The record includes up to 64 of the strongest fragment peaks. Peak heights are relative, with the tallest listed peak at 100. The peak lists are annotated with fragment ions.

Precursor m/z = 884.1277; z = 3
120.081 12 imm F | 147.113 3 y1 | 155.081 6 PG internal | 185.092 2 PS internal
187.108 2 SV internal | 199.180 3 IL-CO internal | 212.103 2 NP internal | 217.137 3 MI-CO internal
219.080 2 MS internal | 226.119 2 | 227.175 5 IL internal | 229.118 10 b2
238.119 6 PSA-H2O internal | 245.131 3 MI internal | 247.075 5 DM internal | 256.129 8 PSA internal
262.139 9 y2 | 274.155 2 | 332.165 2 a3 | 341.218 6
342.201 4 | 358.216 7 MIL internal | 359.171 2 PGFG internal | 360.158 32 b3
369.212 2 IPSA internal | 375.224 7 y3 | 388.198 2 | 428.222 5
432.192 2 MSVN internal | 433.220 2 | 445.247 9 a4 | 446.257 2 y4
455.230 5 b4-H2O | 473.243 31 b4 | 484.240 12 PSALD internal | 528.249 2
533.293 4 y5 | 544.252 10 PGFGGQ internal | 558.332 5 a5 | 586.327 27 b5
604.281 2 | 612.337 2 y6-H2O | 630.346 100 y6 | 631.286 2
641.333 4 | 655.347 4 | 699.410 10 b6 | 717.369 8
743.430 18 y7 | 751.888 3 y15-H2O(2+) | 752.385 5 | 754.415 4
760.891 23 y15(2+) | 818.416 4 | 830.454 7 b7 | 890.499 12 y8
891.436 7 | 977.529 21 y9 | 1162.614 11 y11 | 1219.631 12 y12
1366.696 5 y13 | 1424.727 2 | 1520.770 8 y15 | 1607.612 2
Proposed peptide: IDMILLMSVNPGFGGQSFIPSALDK (0.99)
PTMs: none
Chemical formula: C120H192N28O35S2
Precursor error: +2.5 ppm
Explained intensity: 87%
Cleavages seen: 19 of 24
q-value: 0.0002
Stretches of unproven order: I1-D2, S8-N10, P11-G12, G15-Q16

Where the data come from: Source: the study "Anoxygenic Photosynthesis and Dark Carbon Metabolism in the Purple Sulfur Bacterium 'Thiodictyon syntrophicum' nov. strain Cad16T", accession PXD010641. Taxon: Candidatus Thiodictyon syntrophicum str. Cad16. Purple sulfur bacterium str. Cad16T cultures were incubated in dialysis bags in the Lake Cadagno chemocline for three months. Samples were taken during day (light) and night (dark) to compare the proteome by label-free quantitative proteomics. The sample: strain: Cad16T; genome: GCA_002813775.1; material: cells from in situ dialysis bag culture; medium: autotrophic Pfennig's medium II; setting: Lake Cadagno chemocline, in situ. The sample was digested using trypsin. Peptides were fragmented with HCD and the spectra were recorded on Q Exactive.